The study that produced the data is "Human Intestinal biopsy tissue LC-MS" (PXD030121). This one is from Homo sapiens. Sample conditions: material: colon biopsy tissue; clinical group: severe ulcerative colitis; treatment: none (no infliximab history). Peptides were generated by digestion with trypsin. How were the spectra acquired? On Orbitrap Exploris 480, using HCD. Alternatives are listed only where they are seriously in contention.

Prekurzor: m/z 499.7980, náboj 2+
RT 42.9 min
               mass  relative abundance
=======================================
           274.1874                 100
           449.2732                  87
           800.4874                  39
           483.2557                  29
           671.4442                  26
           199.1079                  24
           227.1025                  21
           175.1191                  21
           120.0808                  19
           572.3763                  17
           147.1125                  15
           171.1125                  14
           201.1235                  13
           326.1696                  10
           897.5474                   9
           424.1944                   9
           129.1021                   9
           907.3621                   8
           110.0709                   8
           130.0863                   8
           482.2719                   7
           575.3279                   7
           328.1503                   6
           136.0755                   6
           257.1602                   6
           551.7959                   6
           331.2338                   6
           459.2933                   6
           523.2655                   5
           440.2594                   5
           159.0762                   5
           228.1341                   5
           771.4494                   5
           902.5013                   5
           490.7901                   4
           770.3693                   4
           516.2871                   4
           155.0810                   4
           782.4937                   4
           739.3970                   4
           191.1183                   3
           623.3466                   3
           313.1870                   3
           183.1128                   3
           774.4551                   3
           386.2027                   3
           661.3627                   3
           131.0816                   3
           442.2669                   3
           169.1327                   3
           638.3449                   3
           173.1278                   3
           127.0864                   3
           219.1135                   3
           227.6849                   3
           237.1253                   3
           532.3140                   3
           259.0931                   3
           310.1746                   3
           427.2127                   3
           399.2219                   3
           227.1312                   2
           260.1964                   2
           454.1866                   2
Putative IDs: {"TPEVLQALK": 0.99}
Elemental formula: C45H79N11O14; Mass error: +0.7 ppm; Bond coverage: 8 of 8; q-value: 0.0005; Protein's organism: Homo sapiens; Peptide ends: one end was not made by the enzyme
Peak identities:
| m/z | ion |
|---|---|
| 129.10 | y1-H2O |
| 130.09 | y1-NH3 |
| 147.11 | y1 |
| 171.11 | a2 |
| 199.11 | b2 |
| 227.10 | PE internal |
| 260.20 | y2 |
| 313.19 | LQA internal |
| 326.17 | PEV internal |
| 328.15 | b3 |
| 331.23 | y3 |
| 442.27 | y4-NH3 |
| 449.27 | y8++ |
| 459.29 | y4 |
| 490.79 | prec-H2O++ |
| 572.38 | y5 |
| 671.44 | y6 |
| 739.40 | b7 |
| 800.49 | y7 |
| 897.55 | y8 |